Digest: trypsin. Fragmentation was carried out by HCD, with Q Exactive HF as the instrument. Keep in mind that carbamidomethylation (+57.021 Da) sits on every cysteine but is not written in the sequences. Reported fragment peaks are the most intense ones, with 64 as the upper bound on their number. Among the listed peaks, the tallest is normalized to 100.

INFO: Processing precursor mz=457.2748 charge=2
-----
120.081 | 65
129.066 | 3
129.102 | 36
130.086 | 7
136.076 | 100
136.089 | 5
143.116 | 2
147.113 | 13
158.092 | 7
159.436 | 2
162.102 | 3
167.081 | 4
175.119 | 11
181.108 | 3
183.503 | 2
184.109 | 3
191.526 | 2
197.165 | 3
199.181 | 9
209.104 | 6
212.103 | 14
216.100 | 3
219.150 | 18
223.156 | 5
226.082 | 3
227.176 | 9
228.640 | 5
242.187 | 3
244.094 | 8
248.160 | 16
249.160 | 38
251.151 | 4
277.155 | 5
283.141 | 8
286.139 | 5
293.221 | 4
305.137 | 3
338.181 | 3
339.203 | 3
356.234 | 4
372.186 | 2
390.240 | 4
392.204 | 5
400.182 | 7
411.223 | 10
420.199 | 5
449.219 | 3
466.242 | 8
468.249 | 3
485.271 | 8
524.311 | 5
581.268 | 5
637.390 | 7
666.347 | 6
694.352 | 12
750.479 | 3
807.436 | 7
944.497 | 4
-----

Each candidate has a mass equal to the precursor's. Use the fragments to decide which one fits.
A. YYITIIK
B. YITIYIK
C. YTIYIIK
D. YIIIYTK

Answer: D
Compare the matched b and y ions: 2 for A, 4 for B, 2 for C and 8 for D.

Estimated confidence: 98%
Identified fragments: 129.102 (y1-H2O) | 130.086 (y1-NH3) | 136.076 (imm(Y)) | 147.113 (y1) | 248.160 (y2) | 249.160 (a2) | 277.155 (b2) | 390.240 (b3) | 411.223 (y3) | 524.311 (y4) | 637.390 (y5) | 750.479 (y6)
Likely also present: LKNEIPNAHILDQYR [z=4] - 175.119 (y1) | 242.187 (b2) | 338.181 (y2) | 466.242 (y3) | 485.271 (b4) | 581.268 (y4) | 694.352 (y5) | 807.436 (y6) | 944.497 (y7)